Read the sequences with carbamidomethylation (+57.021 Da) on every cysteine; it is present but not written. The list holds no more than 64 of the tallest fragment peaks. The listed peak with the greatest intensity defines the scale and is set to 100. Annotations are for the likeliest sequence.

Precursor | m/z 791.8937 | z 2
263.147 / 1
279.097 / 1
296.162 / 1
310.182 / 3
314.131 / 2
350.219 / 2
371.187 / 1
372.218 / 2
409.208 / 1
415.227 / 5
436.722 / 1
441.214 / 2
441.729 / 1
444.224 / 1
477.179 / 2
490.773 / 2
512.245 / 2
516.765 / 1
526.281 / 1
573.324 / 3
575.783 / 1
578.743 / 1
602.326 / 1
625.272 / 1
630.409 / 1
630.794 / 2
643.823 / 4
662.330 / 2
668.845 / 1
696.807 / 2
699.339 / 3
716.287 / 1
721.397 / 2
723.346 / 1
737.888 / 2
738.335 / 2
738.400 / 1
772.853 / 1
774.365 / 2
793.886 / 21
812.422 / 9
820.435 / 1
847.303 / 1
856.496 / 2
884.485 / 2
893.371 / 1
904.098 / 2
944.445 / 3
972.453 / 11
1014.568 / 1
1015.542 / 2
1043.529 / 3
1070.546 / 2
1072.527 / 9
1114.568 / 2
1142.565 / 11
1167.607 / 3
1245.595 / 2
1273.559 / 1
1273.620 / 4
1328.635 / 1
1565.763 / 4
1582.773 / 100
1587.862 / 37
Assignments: 310.182 [y2 +YK] | 441.214 [y3 +M] | 512.245 [y4 +A] | 699.339 [b6] | 812.422 [b7 +L] | 972.453 [b8 +C] | 1142.565 [b10 +VA] | 1273.620 [b11 +M] | 296.162 [b3-NH3] | 1114.568 [a10] | 1245.595 [a11] | 1582.773 [prec]
Top candidate: AQIRDDLCVAMYK
Confidence: likely
Observed mass: 1581.773 Da

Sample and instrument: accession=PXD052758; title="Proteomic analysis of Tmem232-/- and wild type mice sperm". The sample is from Mus musculus. The sample: material: sperm from caudal epididymis; time: 8 weeks old; multiplexed genotypes: Tmem232 knockout and wild type. Peptides were produced with trypsin as the protease. These spectra were measured on timsTOF Pro. Fragment peaks have been charge-reduced to 1+ wherever their charge could be determined.